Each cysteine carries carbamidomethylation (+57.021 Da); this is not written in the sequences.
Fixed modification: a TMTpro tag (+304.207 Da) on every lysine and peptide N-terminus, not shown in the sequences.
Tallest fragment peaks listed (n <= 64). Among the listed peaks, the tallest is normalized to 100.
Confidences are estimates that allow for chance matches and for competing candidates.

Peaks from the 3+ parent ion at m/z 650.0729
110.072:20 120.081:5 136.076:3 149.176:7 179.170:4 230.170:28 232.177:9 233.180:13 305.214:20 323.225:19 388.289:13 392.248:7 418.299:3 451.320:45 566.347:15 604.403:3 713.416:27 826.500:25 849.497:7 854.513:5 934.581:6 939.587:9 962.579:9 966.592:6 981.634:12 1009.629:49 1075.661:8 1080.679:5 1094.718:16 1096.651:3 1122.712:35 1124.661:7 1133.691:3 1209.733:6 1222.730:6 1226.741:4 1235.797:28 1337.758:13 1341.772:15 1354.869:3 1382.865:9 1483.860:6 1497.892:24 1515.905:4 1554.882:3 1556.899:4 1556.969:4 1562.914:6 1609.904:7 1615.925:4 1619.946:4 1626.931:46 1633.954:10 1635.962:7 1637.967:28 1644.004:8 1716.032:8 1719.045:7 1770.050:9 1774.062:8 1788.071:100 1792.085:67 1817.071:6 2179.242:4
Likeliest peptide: SKGQILFDK
Match probability: 99%
Not ruled out: none found
PTMs: only the fixed ones
Monoisotopic mass: 1947.1975 Da
Precursor mass error: -0.3 ppm
Matched intensity: 37%
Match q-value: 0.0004
Protein match: Band 4.1-like protein 3 isoform X1 (EPB41L3, A0A9F5MRV5)
Order taken from the database: G3-Q4
Annotation:
120.08	Imm-F
305.21	whole tag
392.25	b1
451.32	y1
566.35	y2
713.42	y3
826.50	y4
939.59	y5
981.63	a4
1009.63	b4
1094.72	a5
1122.71	b5
1124.66	y7
1235.80	b6
1354.87	a7
1382.87	b7
1497.89	b8
1556.97	y8

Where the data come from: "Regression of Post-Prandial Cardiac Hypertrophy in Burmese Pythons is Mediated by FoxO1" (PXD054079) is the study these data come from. The sample is from Python bivittatus. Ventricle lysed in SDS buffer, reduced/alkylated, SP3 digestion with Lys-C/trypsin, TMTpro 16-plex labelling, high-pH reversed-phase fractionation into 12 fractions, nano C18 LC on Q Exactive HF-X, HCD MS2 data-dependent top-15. Experimental condition: material: heart ventricle tissue; mixed: pooled feeding timepoints (TMT multiplex). Proteins were digested with trypsin. These spectra were measured on Q Exactive HF-X. Multiply charged fragments may be listed at their singly charged m/z, since the data were charge-deconvoluted.